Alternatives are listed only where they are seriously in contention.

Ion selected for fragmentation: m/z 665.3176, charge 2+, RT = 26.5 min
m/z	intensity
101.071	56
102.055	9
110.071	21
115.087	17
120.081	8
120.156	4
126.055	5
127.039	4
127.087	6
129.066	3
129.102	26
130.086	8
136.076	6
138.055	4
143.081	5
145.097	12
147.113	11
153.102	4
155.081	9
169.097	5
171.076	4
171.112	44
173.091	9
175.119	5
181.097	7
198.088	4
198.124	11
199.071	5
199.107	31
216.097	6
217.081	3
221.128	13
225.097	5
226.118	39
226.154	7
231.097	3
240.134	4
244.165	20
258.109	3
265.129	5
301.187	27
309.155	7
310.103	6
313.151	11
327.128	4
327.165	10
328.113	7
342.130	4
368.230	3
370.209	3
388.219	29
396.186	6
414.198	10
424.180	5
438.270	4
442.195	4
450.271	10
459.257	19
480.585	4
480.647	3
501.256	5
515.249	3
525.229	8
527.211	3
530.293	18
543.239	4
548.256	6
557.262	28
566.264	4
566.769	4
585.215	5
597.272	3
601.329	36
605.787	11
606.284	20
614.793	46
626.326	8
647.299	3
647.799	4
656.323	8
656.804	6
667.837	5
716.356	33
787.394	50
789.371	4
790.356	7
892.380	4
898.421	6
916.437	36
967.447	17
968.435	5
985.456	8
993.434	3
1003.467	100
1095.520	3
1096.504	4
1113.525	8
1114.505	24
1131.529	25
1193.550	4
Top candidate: TPQSEADAAASGPK
Match probability: 0.99
Lower-ranked matches: none
Elemental formula: C54H88N16O23; Calculated monoisotopic mass: 1328.6208 Da; Precursor mass error: -0.1 ppm; Share of listed intensity explained: 77%; Cleavages seen: 13 of 13; From protein: RE07395p (CG3641, Q8SZC1); Residues: 227-240; Taxon: Drosophila melanogaster; Precursor neutral mass: 1328.621 Da; Residues the ladder does not order: none
Annotated peaks:
  101.07 imm. Q
  102.06 imm. E
  115.09 AA-CO internal
  127.09 GP-CO internal
  129.10 y1-H2O
  130.09 y1-NH3
  143.08 AA internal
  147.11 y1
  155.08 GP internal
  171.11 a2
  181.10 b2-H2O
  198.09 QS-H2O internal
  198.12 PQ-CO internal
  199.07 SE-H2O internal
  199.11 b2
  216.10 QS internal
  217.08 SE internal
  226.12 PQ internal
  226.15 y2-H2O
  244.17 y2
  258.11 ADA internal
  301.19 y3
  309.16 b3-H2O
  313.15 PQS internal
  327.17 b3
  370.21 y4-H2O
  388.22 y4
  396.19 b4-H2O
  414.20 b4
  442.20 PQSE internal
  459.26 y5
  515.25 a5
  525.23 b5-H2O
  530.29 y6
  543.24 b5
  557.26 y12-H2O 2+
  566.26 y12 2+
  566.77 y12 2+ 13C
  601.33 y7
  605.79 y13-H2O 2+
  606.28 y13-NH3 2+
  614.79 y13 2+
  656.80 prec-NH3 2+
  716.36 y8
  787.39 y9
  898.42 y10-H2O
  916.44 y10
  985.46 y11-H2O
  1003.47 y11
  1113.53 y12-H2O
  1114.51 y12-NH3
  1131.53 y12

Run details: Species: Drosophila melanogaster. enzyme=trypsin. Fragment spectra were generated by HCD and measured on Q Exactive.